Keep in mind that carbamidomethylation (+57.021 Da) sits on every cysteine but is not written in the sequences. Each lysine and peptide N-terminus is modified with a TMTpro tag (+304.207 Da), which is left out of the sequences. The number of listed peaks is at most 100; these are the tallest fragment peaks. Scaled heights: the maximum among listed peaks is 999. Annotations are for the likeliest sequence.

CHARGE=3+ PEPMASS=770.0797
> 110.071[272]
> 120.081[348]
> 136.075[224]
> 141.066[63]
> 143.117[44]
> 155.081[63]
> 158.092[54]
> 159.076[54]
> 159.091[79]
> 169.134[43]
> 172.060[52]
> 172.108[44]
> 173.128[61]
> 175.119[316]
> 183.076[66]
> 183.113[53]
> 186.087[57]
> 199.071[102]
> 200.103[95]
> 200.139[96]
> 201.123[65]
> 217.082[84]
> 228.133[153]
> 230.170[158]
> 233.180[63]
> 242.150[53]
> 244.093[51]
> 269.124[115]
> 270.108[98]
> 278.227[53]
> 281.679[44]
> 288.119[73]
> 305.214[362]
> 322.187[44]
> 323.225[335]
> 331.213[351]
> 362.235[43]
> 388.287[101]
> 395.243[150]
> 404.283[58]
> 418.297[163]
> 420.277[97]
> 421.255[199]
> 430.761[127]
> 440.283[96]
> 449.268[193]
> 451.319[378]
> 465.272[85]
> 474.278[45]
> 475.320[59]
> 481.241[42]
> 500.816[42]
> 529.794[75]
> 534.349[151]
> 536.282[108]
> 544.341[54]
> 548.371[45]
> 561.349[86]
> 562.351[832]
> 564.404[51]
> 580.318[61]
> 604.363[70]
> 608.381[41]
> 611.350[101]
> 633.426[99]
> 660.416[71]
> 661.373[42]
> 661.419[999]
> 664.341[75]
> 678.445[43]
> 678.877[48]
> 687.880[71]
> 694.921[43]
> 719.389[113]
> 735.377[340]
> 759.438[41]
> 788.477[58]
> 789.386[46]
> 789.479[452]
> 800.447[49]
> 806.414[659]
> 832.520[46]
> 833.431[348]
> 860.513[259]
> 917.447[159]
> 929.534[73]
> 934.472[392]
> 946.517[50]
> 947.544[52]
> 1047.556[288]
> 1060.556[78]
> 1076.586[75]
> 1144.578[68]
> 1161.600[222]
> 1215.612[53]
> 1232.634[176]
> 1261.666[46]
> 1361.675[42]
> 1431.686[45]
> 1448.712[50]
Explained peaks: 120.081: Imm-F, 141.066: int. AS-H2O, 158.092: y(1)-NH3+, 159.076: int. AS, 172.108: int. QA-CO, 173.128: int. SL-CO, 175.119: y(1)+, 183.113: int. SL-H2O, 186.087: int. AN, 199.071: int. SE-H2O, 200.103: int. QA, 200.139: int. VQ-CO, 201.123: int. SL, 217.082: int. SE, 228.133: int. VQ, 242.150: int. LQ, 244.093: int. QD, 270.108: int. ASE-H2O, 288.119: int. ASE, 305.214: cleaved tag, 362.235: b(1)+, 421.255: y(3)+, 449.268: b(2)+, 536.282: y(4)+, 544.341: b(3)-H2O+, 562.351: b(3)+, 633.426: a(4)+, 661.419: b(4)+, 664.341: y(5)+, 735.377: y(6)+, 789.386: y(7)-NH3+, 789.479: b(5)+, 806.414: y(7)+, 832.520: a(6)+, 860.513: b(6)+, 917.447: y(8)-NH3+, 929.534: b(7)-H2O+, 934.472: y(8)+, 947.544: b(7)+, 1047.556: y(9)+, 1076.586: b(8)+, 1144.578: y(10)-NH3+, 1161.600: y(10)+, 1215.612: y(11)-NH3+, 1232.634: y(11)+, 1261.666: b(10)+, 1361.675: y(12)+, 1431.686: y(13)-NH3+, 1448.712: y(13)+
Candidate: GSLVQASEANLQAAQDFVR
Certainty: 99%
Formula: C93[13C]7H163N27[15N]2O33; Bond coverage: 17 of 18; Precursor neutral mass: 2307.217 Da

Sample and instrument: Organism: Homo sapiens. The enzyme used for digestion was trypsin. These are HCD spectra acquired on Orbitrap Exploris 480.